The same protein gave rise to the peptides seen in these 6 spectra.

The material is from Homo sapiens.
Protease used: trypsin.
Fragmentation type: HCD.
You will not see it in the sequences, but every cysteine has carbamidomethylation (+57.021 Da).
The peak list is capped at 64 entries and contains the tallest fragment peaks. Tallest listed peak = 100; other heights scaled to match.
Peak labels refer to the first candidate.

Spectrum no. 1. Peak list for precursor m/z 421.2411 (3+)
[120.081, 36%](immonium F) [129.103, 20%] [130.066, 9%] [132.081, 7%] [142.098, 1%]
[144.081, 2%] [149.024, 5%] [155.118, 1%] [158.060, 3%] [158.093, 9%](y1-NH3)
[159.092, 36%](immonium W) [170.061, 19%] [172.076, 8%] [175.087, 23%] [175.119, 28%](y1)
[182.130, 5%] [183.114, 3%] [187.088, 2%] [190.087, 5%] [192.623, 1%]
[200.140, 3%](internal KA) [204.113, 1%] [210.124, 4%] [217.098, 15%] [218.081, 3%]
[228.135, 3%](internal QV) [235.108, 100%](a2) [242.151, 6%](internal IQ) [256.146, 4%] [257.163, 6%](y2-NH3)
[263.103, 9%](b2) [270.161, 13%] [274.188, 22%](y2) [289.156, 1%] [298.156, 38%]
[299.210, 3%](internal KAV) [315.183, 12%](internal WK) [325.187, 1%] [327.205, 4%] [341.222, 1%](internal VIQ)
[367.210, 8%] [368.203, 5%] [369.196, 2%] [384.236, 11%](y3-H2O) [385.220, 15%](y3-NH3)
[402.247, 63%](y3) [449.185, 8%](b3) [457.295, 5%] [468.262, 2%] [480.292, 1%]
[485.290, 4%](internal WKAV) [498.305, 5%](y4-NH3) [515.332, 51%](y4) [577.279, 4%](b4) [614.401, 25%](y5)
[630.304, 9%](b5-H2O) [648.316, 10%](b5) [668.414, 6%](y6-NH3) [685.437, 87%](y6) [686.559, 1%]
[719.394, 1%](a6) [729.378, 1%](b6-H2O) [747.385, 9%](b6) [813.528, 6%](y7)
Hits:
1) DFWKAVIQVR (very high, 99%)

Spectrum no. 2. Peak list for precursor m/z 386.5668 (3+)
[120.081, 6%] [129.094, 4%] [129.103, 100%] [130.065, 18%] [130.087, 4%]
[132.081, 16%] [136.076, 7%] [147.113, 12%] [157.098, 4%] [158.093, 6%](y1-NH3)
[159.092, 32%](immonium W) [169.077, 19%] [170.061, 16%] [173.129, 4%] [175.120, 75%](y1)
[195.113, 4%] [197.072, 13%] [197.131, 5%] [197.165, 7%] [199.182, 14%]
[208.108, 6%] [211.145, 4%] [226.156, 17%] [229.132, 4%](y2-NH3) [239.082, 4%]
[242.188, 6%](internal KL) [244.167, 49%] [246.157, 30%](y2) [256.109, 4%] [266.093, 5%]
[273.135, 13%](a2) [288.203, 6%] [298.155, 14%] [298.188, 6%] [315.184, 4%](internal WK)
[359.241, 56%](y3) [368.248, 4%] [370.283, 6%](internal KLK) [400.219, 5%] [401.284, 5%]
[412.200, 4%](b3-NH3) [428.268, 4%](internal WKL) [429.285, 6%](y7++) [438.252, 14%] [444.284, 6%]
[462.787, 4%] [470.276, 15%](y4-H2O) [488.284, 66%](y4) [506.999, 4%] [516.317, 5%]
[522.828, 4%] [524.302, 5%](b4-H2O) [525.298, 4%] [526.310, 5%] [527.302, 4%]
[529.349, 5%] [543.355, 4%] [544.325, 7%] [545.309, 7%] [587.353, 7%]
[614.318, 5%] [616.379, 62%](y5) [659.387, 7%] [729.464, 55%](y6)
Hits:
1) NWKLKELAR (very high, 99%)

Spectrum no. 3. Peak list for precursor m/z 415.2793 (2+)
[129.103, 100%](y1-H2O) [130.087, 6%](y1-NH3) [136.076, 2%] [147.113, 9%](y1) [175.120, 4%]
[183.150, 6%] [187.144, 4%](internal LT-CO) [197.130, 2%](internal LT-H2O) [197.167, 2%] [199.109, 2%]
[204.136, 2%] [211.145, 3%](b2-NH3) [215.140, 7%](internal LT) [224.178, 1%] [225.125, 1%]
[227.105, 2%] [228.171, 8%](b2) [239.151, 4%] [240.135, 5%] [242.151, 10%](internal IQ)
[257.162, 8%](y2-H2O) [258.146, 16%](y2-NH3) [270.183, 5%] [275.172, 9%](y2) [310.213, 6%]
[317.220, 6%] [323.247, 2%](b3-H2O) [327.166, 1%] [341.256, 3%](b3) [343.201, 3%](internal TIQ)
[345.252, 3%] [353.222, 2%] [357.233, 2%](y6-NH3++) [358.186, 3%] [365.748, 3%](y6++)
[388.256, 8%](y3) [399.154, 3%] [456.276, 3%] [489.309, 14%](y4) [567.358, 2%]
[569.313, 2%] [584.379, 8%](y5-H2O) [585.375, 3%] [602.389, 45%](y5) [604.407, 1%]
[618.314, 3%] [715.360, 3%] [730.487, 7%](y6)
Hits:
1) VKLTIQK (very high, 99%)

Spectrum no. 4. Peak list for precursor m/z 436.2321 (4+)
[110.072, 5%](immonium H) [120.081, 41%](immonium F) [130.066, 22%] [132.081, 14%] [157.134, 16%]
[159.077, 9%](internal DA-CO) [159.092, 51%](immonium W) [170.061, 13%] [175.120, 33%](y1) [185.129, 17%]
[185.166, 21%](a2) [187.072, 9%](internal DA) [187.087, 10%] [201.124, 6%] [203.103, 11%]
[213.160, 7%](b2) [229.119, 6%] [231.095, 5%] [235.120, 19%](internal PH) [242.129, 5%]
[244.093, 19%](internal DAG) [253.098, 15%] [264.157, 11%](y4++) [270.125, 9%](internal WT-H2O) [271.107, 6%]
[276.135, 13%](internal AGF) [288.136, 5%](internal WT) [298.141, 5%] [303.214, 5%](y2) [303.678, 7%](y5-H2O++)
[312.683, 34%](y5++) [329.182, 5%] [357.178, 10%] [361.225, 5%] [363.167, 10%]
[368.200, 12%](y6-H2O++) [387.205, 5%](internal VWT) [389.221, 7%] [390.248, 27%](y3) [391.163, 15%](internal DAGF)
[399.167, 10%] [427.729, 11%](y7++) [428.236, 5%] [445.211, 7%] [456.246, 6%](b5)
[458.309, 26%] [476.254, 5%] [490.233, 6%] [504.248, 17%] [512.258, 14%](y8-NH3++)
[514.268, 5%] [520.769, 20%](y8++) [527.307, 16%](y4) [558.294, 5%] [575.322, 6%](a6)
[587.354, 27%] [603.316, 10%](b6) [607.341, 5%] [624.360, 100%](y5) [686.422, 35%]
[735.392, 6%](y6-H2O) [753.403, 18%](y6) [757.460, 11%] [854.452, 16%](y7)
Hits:
1) LVDAGFVWTEPHSKR (very high, 99%)

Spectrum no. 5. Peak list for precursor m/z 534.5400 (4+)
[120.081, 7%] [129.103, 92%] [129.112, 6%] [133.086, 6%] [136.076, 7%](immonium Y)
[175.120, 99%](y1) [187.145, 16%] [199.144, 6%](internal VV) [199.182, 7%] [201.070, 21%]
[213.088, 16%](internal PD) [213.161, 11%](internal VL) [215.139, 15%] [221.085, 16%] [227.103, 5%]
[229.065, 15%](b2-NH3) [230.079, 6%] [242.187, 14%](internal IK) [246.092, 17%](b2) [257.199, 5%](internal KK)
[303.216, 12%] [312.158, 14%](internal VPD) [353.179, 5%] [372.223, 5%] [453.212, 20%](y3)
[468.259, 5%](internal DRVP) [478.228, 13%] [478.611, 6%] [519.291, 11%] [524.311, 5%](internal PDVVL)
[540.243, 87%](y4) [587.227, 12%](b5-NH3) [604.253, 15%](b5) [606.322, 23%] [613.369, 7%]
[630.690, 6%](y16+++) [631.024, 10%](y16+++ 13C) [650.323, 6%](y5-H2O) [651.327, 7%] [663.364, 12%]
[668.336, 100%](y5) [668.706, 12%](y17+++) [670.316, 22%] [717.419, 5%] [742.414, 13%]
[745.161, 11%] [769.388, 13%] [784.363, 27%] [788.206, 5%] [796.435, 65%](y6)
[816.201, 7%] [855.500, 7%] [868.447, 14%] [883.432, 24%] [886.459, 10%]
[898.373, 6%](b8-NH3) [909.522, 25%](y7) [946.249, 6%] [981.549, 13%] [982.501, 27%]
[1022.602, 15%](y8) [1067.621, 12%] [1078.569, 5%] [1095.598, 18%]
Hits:
1) MNSDRVPDVVLIKKSYDR (very high, 99%)

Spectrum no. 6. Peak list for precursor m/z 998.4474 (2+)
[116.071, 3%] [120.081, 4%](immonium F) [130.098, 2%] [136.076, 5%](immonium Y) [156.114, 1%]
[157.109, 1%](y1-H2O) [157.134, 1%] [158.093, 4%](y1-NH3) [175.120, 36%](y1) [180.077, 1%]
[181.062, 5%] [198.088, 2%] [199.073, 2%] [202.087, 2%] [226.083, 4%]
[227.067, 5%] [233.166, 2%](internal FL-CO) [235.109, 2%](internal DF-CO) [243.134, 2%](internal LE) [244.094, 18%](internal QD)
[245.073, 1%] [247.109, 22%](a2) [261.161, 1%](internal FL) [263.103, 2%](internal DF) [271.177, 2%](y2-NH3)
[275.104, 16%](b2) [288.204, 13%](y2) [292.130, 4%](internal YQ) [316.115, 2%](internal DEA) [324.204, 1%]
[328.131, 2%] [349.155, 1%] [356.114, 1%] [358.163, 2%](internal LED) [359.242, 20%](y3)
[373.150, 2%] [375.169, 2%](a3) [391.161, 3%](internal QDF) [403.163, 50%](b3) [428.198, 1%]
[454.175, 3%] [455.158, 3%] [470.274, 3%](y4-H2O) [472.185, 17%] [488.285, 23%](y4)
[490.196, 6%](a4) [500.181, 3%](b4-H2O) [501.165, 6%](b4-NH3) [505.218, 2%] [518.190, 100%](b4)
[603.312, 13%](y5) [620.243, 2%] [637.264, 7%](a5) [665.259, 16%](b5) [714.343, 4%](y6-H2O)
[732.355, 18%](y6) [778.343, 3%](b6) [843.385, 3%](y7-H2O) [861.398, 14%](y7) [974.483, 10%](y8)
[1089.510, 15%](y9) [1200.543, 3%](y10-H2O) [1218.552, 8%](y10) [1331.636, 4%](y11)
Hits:
1) (-17.03)-QYQDFLEDLEEDEAIR (very high, 99%)

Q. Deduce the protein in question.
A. 60S ribosomal export protein NMD3 (NMD3, Q96D46).

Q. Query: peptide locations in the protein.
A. LVDAGFVWTEPHSKR (95-109), VKLTIQK (112-118), DFWKAVIQVR (151-160), MNSDRVPDVVLIKKSYDR (393-410), NWKLKELAR (418-426), QYQDFLEDLEEDEAIR (438-453).

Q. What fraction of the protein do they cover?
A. 15% (75 of 503 residues).